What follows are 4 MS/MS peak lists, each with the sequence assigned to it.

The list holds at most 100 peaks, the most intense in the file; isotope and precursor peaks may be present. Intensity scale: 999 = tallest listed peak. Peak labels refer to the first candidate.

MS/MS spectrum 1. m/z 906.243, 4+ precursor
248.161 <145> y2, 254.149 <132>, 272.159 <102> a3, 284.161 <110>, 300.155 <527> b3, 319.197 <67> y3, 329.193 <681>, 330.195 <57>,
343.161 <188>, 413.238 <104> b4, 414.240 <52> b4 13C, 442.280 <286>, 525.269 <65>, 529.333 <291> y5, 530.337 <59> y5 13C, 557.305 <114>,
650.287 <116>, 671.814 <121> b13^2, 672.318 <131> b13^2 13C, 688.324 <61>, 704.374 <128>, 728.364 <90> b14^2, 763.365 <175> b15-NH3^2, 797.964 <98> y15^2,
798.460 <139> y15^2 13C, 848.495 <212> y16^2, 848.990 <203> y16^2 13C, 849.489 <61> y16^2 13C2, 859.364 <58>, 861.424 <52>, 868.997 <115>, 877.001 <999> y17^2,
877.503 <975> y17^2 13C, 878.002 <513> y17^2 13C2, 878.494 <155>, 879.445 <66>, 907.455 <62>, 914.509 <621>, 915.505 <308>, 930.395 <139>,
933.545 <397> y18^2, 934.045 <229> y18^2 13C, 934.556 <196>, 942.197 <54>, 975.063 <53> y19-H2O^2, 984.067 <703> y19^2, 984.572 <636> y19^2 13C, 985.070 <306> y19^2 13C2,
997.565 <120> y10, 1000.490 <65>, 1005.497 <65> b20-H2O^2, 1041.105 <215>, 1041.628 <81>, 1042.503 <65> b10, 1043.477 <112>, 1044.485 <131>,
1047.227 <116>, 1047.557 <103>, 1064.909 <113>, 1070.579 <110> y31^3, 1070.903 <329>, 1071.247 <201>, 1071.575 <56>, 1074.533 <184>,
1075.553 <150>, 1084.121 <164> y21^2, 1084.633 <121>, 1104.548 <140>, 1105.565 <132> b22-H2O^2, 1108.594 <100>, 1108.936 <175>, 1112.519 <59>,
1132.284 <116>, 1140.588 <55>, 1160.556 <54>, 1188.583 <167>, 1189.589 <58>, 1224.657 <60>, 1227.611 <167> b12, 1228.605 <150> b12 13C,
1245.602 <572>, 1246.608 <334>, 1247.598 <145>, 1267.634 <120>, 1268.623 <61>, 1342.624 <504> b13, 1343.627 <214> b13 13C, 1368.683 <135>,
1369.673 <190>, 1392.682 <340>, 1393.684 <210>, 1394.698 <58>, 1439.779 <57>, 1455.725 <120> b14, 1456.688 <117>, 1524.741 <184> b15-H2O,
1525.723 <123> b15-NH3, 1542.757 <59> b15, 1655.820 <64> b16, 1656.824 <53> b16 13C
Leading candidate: DLALADEASRNADLSITLGTSLQIRPSGNLPLATK [99%]
Chemical formula: C155H265N45O54 | Matched intensity: 52% | Organism: Homo sapiens

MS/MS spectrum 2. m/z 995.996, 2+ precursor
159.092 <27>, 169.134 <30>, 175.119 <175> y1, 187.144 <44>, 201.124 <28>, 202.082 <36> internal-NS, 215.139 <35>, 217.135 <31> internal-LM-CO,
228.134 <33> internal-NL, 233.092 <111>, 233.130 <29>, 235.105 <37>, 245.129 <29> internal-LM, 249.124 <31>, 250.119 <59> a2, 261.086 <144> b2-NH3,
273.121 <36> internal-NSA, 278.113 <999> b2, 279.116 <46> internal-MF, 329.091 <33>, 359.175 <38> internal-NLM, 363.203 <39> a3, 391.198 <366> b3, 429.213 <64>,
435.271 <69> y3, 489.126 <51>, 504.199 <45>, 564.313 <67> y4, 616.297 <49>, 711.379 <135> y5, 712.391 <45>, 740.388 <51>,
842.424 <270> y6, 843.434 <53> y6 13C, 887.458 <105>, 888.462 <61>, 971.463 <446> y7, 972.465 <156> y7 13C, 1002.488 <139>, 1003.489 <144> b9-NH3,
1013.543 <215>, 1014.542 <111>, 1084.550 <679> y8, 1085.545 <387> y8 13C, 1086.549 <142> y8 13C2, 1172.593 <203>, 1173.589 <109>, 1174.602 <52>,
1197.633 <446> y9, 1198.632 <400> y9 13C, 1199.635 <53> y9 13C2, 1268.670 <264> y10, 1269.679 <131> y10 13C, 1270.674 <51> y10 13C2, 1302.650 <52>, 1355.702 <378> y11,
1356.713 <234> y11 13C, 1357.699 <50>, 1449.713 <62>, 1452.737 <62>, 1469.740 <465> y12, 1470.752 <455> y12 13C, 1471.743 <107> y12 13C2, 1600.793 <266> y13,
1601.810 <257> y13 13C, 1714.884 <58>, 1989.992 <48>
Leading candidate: YNLMNSAIIEMFEFIR [99%]
Chemical formula: C91H139N21O25S2 | Matched intensity: 80% | Organism: Homo sapiens

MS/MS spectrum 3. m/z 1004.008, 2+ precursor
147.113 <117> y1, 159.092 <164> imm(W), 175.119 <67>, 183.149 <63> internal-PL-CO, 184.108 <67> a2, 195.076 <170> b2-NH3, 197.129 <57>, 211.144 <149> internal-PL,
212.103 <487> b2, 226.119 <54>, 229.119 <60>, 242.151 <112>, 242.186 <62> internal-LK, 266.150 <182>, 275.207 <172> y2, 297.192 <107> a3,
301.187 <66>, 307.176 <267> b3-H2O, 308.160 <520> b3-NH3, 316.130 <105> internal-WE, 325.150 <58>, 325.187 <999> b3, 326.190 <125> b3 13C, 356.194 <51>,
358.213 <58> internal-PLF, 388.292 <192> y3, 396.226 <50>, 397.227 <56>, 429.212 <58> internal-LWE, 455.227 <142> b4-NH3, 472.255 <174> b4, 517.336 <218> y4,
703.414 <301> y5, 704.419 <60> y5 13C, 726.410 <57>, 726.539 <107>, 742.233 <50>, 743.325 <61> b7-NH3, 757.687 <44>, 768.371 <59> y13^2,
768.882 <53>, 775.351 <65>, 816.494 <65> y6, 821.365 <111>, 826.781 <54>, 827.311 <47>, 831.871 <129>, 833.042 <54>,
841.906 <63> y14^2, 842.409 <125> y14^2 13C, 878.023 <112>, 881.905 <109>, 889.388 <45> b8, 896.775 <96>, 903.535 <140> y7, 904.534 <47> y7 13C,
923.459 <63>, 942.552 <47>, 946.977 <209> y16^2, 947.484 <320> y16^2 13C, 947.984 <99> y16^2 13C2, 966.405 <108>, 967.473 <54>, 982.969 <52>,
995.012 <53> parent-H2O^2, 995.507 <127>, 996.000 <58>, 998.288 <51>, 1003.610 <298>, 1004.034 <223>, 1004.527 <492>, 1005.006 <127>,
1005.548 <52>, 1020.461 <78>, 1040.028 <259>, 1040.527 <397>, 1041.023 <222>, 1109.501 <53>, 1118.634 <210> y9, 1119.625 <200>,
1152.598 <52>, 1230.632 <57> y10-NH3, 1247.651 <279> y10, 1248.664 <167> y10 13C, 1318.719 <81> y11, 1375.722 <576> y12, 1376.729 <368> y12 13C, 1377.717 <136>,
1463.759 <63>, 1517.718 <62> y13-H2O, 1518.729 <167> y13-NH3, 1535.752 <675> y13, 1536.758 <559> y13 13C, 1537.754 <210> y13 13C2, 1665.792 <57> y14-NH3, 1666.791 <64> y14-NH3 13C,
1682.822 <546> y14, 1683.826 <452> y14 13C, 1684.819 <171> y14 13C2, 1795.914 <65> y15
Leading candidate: NPLFC(cam)GAENTSLWELKK [99%]
Chemical formula: C90H139N23O27S | Matched intensity: 68% | Organism: Homo sapiens

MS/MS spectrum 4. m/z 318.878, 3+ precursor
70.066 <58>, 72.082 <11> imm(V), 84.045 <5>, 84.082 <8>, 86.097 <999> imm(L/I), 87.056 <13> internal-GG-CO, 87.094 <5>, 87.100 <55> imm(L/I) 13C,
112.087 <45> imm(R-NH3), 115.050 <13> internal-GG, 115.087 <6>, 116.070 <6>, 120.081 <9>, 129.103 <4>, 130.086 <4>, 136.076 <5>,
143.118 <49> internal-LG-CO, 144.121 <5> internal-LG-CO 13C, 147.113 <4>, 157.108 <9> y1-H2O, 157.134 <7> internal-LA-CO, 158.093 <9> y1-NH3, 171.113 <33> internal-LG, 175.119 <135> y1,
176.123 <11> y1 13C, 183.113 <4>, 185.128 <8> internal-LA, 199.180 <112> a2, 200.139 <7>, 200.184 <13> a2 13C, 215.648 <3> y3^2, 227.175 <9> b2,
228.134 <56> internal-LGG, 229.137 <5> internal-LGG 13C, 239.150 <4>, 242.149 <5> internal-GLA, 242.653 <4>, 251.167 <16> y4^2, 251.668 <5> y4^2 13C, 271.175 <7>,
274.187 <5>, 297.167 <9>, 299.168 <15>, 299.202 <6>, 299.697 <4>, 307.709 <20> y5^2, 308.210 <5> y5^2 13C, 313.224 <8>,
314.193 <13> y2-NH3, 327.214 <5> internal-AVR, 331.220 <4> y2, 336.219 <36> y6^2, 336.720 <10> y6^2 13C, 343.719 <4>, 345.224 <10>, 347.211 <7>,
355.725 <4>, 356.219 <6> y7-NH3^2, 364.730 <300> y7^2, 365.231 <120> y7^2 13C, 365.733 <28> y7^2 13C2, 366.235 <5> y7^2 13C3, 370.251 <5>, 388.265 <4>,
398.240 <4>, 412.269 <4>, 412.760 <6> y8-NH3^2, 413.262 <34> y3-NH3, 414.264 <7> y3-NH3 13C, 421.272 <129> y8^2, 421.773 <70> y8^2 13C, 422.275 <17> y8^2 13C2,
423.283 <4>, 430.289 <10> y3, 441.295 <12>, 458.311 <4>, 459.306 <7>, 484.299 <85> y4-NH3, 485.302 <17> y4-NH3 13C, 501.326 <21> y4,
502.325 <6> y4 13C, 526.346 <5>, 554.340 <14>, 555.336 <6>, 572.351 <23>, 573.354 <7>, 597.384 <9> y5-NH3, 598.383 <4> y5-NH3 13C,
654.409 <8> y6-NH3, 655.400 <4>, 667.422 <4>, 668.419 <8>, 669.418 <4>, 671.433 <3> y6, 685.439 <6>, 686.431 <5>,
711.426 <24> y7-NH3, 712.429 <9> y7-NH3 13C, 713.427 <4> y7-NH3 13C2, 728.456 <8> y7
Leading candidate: LLGGLAVRR [99%]
Chemical formula: C42H79N15O10 | Matched intensity: 89% | Organism: Homo sapiens

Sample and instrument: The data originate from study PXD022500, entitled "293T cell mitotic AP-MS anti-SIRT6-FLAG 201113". The analysed material came from Homo sapiens. Conditions of this sample: strain: HEK293T; material: cells; treatment: paclitaxel (mitotic arrest); time: mitosis; medium: DMEM with 10% fetal bovine serum; extract: anti-FLAG immunoprecipitation, in-gel digest. Cleaved with trypsin. The fragmentation method was HCD, and the measurements were made on Q Exactive HF.